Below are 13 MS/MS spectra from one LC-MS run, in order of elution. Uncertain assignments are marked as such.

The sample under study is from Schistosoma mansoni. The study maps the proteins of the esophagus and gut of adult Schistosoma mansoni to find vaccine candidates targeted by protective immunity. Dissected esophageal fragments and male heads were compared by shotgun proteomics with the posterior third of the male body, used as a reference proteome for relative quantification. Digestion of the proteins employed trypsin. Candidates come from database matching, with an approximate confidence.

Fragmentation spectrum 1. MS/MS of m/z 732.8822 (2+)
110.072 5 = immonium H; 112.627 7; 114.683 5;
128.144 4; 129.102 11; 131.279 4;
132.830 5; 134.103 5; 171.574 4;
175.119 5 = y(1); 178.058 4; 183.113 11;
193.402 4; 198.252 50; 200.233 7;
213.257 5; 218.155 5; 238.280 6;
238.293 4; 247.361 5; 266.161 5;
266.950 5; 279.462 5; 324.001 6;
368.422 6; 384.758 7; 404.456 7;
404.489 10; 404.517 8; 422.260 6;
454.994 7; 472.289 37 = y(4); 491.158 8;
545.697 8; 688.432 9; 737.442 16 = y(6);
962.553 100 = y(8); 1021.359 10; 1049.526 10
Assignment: GNTTEPQHKPTVR
Confidence in the match: highly likely
Other candidates: none

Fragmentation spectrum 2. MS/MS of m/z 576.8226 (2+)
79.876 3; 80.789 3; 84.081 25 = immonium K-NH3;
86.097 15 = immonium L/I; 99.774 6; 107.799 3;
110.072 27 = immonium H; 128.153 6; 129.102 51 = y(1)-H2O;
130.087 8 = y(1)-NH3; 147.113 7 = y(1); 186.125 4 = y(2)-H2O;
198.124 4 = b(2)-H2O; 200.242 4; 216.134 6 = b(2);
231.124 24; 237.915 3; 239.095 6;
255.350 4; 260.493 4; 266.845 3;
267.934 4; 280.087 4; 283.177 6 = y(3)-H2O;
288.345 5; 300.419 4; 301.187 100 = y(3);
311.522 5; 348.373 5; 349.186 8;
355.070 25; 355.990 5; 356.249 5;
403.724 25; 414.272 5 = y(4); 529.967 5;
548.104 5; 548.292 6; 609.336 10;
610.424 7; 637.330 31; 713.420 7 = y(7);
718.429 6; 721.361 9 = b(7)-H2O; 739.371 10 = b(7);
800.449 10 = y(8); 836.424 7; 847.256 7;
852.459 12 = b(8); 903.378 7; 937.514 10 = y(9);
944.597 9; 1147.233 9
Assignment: SKHSGELLPGK
Confidence in the match: almost certain
Other candidates: none

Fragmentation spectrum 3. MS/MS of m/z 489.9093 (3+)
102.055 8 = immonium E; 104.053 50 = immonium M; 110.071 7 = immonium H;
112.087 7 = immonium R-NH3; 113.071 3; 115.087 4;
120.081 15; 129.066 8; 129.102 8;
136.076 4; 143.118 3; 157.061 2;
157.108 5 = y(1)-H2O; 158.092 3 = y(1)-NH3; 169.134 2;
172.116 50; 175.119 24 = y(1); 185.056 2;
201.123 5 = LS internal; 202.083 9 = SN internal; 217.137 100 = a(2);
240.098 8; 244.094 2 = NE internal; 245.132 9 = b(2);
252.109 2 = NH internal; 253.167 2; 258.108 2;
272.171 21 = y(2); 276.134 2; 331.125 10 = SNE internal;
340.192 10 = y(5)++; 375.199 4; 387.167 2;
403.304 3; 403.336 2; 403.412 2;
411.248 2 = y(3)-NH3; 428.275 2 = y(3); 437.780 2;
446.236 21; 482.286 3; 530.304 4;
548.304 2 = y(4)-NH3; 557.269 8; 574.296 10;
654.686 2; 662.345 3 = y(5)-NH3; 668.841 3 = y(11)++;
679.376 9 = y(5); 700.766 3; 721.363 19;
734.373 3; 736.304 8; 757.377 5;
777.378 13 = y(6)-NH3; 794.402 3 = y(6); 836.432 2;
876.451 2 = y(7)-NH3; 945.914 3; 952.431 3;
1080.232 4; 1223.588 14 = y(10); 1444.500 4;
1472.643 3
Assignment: MLSNEVDNHRPR
Confidence in the match: almost certain
Other candidates: none
Likely also present: EQFQAAER (2+), giving b(2) 258.108, y(3) 375.199, y(4) 446.236, y(5) 574.296, y(6) 721.363

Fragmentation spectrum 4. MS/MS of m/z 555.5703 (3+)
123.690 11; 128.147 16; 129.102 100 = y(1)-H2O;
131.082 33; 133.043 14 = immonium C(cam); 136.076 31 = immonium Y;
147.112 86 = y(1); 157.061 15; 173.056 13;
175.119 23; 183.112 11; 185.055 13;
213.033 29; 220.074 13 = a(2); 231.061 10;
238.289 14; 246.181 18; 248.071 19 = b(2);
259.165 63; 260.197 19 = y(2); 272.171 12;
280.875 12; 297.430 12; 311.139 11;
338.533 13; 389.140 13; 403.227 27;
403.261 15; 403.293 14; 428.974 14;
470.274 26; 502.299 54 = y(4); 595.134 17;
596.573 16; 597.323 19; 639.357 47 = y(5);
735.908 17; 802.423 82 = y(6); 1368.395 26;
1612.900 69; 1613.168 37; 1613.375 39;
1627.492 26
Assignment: SC[+57.0215]GDDDNVYHNQIK
Confidence in the match: highly likely
Other candidates: none

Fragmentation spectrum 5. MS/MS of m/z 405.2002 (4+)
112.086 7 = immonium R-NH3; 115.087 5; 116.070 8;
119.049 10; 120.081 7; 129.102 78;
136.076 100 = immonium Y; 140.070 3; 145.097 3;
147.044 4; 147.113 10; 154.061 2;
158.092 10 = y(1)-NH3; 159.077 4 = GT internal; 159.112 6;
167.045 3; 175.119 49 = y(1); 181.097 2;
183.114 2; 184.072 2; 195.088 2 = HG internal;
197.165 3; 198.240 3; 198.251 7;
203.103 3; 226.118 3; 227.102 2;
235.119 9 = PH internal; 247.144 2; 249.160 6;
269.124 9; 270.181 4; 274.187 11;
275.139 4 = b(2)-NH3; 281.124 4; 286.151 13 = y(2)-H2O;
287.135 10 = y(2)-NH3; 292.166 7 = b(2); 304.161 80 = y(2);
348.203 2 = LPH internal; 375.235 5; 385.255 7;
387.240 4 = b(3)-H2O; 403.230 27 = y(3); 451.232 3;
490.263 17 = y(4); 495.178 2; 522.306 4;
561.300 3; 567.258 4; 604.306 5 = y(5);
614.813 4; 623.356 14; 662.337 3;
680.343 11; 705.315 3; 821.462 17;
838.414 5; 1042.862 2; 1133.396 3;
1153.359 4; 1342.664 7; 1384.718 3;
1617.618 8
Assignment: YKLPHGC[+57.0215]GTNSVER
Confidence in the match: highly likely
Other candidates: none

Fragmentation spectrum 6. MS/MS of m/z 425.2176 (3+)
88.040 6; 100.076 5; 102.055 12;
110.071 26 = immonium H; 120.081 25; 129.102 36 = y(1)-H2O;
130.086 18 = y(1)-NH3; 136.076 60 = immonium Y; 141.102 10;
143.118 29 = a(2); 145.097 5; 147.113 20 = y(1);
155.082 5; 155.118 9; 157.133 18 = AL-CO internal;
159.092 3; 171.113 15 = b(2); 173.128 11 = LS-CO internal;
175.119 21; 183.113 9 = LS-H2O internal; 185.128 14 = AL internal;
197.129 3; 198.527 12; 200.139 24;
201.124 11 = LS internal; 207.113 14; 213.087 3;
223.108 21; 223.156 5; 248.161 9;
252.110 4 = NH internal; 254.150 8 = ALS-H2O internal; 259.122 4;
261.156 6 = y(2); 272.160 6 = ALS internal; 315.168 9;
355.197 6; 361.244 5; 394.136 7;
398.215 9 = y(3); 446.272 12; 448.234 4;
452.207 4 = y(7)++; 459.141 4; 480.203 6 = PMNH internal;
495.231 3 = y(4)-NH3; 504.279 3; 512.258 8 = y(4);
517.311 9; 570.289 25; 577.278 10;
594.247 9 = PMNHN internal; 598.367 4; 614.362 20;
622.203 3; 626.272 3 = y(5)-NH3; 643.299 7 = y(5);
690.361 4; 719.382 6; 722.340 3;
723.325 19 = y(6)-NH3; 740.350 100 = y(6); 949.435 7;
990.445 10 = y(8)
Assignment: VALSYPMNHNK
Confidence in the match: almost certain
Other candidates: none

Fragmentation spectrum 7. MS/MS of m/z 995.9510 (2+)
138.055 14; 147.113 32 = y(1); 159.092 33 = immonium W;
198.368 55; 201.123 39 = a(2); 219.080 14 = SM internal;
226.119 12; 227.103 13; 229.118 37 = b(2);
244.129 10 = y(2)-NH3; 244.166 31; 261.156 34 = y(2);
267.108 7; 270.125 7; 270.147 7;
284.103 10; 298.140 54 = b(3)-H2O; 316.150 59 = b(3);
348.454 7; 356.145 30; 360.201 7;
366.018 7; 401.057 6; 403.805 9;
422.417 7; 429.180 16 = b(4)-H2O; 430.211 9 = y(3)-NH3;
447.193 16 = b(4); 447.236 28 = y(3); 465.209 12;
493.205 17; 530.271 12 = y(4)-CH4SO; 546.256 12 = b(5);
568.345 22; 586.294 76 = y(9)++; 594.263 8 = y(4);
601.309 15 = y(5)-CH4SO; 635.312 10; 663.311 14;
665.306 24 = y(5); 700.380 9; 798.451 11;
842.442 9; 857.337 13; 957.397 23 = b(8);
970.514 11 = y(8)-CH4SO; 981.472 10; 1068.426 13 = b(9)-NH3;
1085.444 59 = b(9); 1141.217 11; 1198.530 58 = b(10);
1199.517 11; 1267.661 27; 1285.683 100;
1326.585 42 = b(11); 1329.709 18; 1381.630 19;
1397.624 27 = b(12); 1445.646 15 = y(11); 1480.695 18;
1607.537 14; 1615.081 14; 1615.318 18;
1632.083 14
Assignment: DLSMVC[+57.0215]NHQIQAM[+15.9949]WNK
Confidence in the match: almost certain
Other candidates: none

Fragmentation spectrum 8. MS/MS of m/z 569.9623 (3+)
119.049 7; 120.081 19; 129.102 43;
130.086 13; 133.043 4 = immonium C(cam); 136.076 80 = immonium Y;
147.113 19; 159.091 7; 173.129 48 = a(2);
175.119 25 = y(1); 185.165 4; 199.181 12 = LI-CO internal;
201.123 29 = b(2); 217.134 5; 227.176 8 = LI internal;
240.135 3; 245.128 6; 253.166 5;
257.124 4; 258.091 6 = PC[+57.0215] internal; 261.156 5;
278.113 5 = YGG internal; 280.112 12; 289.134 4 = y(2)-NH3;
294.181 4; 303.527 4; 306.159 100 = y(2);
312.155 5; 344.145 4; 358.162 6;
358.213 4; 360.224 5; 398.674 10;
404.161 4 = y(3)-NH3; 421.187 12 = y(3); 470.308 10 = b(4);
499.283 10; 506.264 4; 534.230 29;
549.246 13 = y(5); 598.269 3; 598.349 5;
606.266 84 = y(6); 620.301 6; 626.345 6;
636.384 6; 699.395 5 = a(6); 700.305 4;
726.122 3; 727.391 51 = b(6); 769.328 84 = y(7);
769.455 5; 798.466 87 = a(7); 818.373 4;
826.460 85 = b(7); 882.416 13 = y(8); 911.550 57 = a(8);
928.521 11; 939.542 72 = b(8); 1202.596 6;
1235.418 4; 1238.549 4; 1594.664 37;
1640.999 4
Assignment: SLIRPC[+57.0215]VLYGGADMR
Confidence in the match: almost certain
Other candidates: none

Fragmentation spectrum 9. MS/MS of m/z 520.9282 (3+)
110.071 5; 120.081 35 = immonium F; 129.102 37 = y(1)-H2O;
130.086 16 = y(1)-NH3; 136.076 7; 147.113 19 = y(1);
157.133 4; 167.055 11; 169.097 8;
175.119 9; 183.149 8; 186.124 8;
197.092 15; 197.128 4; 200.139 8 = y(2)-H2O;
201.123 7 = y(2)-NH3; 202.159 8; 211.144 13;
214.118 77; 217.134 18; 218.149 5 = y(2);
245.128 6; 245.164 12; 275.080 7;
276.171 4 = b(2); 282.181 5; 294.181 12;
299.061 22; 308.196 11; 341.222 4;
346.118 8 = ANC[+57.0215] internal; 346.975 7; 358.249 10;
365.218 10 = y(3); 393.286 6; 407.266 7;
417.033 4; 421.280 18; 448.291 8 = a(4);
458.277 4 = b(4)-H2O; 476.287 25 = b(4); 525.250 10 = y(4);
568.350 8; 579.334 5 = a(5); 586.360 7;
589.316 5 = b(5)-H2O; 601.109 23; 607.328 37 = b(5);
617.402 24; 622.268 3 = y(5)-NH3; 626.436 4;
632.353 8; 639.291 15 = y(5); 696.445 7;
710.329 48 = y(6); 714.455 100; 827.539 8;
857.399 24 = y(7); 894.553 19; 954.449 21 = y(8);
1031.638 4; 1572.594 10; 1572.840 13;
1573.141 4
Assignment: KFSIMPFANC[+57.0215]FAK
Confidence in the match: almost certain
Other candidates: none

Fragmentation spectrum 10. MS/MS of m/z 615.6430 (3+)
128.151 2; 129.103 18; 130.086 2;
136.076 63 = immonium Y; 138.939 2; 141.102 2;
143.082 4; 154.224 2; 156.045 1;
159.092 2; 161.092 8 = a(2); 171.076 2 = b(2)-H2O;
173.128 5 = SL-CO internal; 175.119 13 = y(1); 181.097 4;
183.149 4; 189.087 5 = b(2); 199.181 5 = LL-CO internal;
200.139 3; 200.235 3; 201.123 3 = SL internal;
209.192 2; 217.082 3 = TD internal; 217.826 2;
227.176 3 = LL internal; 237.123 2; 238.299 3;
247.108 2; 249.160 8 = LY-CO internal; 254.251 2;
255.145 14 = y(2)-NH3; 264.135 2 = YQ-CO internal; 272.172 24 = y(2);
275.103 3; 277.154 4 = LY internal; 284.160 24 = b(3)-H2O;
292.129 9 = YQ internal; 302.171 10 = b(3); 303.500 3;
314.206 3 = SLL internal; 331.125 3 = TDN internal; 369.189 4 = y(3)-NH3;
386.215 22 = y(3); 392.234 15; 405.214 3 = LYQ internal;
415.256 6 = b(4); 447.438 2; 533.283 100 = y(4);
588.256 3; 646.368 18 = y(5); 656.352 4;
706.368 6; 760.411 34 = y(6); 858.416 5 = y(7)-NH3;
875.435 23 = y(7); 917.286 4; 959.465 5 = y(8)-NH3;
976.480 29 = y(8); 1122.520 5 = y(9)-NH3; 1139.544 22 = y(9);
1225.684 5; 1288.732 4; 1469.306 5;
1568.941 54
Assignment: TSLLYQYTDNIFNPR
Confidence in the match: almost certain
Other candidates: none

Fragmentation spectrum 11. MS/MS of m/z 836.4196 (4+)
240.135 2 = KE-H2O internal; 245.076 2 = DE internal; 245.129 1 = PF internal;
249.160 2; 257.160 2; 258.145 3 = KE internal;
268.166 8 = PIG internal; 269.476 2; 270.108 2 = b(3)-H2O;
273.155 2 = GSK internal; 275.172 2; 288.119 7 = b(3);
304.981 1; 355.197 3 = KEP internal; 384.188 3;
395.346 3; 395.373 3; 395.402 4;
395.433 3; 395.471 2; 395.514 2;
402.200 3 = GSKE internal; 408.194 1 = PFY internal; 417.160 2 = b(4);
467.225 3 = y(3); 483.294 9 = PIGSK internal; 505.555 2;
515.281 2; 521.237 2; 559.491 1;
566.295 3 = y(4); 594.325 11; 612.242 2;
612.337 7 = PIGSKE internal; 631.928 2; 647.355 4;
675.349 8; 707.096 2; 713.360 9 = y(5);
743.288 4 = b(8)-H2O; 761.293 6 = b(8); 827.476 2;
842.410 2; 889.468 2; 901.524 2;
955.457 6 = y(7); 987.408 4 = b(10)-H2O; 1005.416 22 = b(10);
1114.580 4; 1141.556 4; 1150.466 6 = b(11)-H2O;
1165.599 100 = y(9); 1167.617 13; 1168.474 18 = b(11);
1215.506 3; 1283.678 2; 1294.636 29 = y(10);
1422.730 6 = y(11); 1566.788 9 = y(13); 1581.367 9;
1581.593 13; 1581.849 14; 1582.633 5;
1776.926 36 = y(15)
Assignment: TADEGADTPFYLATLPIGSKEPINQFVYER
Confidence in the match: highly likely
Other candidates: none

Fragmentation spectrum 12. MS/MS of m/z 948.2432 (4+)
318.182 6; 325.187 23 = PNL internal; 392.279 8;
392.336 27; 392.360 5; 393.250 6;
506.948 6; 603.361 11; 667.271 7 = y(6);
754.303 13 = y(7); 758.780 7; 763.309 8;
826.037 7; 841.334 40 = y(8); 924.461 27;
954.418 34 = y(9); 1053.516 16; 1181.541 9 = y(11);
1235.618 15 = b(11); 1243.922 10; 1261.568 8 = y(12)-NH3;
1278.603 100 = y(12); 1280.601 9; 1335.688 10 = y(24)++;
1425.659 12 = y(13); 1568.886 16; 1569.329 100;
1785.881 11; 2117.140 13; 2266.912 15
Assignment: LVQELTAHDIDVHNVIVNQLLFPNLLSSC[+57.0215]DASSK
Confidence in the match: highly likely
Other candidates: none

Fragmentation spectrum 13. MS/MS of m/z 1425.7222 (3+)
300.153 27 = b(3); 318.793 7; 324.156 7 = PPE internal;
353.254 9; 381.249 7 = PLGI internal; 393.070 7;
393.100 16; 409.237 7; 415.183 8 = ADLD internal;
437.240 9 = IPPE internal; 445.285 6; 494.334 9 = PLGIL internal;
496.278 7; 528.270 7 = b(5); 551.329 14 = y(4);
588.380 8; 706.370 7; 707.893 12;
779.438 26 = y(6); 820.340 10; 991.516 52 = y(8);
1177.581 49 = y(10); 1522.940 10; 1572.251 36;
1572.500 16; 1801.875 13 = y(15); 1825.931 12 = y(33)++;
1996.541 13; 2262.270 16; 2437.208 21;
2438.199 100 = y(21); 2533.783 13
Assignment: IADLDPLGILSADLDDSIPPELSLSFYNLGEPDLDKTFR
Confidence in the match: about even
Other candidates: none